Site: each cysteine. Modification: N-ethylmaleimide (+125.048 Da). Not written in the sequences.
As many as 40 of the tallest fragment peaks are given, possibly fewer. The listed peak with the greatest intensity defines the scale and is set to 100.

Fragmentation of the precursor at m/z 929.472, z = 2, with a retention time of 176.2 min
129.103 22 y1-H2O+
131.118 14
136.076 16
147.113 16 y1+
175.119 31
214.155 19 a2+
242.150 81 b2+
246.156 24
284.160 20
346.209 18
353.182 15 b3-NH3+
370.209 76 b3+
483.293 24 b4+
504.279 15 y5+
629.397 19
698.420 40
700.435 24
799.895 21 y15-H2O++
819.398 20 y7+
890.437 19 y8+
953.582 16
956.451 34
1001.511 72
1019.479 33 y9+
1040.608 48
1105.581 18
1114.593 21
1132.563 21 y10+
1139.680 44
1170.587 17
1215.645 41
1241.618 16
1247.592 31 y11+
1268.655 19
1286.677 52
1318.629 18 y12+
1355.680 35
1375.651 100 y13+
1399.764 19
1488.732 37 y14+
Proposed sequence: LQQIGADIEAWESQAAK
Probability correct: 0.99
Monoisotopic mass: 1856.9268 Da; Cleavages seen: 11 of 16; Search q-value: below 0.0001; Protein's organism: Drosophila melanogaster; Observed mass: 1856.929 Da; Order taken from the database: L1-Q2, W11-E12, S13-A16

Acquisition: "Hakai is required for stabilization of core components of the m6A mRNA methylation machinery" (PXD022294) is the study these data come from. The specimen is from Drosophila melanogaster. Experimental condition: strain: S2R+; material: cells; genotype: control knockdown (lacZ dsRNA). Protein cleavage by trypsin. The instrument in this experiment was Q Exactive Plus; ions were fragmented by HCD.